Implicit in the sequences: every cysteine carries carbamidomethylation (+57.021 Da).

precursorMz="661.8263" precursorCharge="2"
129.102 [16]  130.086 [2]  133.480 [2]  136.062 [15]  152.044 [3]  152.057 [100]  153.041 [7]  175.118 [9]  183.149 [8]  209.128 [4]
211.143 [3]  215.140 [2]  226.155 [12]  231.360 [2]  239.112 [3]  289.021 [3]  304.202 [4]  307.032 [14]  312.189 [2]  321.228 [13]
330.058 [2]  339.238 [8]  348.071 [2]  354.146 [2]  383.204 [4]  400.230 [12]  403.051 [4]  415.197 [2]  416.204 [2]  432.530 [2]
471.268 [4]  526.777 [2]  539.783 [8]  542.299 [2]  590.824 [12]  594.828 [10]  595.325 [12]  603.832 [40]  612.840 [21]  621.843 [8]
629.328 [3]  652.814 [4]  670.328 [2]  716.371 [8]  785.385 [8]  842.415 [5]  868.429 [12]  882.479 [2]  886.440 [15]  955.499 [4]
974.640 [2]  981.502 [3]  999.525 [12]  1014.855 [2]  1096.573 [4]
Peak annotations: 175.12 (y1 +R) | 400.23 (y3 +PQ) | 471.27 (y4 +A) | 542.30 (y5 +A) | 629.33 (y6 +S) | 716.37 (y7 +S) | 226.16 (b2 +KP) | 339.24 (b3 +L) | 383.20 (y3-NH3) | 785.39 (y8-H2O) | 886.44 (y9-H3PO4) | 999.53 (y10-H3PO4) | 1096.57 (y11-H3PO4) | 209.13 (b2-NH3) | 321.23 (b3-H2O) | 612.84 (precursor-H3PO4++) | 652.81 (precursor-H2O++)
Match: KPLT(+79.97)SSSAAPQR
Confidence: 0.90
Molecular formula: C52H92N17O21P | Calculated monoisotopic mass: 1321.6391 Da | Mass error: -0.8 ppm | Matched intensity: 31% | Backbone bonds with an ion: 8 of 11 | Neutral mass: 1321.638 Da | Stretches of unproven order: K1-P2, T4-S5, P10-Q11

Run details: The sample was prepared from Homo sapiens. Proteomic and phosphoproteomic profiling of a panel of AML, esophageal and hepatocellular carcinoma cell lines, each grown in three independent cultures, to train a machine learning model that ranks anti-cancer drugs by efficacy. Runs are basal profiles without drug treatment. The sample: material: cancer cell line. The sample was digested using trypsin. Spectra were recorded on Q Exactive Plus using HCD fragmentation.